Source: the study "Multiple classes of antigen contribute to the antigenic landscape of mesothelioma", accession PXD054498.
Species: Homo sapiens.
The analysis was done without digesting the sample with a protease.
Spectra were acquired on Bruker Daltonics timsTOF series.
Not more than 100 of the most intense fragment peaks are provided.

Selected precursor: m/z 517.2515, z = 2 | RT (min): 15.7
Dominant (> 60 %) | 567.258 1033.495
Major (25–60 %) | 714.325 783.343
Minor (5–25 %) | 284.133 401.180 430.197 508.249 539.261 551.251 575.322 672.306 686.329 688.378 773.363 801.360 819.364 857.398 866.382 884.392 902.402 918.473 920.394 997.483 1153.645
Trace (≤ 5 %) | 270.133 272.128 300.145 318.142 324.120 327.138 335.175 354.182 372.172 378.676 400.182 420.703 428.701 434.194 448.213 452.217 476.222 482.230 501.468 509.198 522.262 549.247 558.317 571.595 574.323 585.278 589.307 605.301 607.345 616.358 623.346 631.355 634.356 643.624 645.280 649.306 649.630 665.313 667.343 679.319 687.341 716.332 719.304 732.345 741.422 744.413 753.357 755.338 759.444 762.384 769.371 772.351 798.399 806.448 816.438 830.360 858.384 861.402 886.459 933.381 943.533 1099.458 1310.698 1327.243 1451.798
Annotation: 762.384 = y(7), 918.473 = y(8) +R, 272.128 = b(2) +DR, 430.197 = b(4) +SA, 567.258 = b(5) +H, 284.133 = b(5)^2, 714.325 = b(6) +F, 801.360 = b(7) +S, 401.180 = b(7)^2, 902.402 = b(8) +T, 549.247 = b(5)-H2O, 783.343 = b(7)-H2O, 884.392 = b(8)-H2O, 539.261 = a(5), 686.329 = a(6), 773.363 = a(7), 508.249 = parent-H2O^2, 1033.495 = parent, 687.341 = a(6) M+1
First choice: DRSAHFSTL
Assignment confidence: 0.99
Modifications: none; Theoretical neutral mass: 1032.4989 Da; Mass error: -10.1 ppm; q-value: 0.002; Protein: UDP-N-acetylglucosamine--peptide N-acetylglucosaminyltransferase 110 kDa subunit (OGT, O15294); Position in protein: 72-80; Precursor neutral mass: 1032.488 Da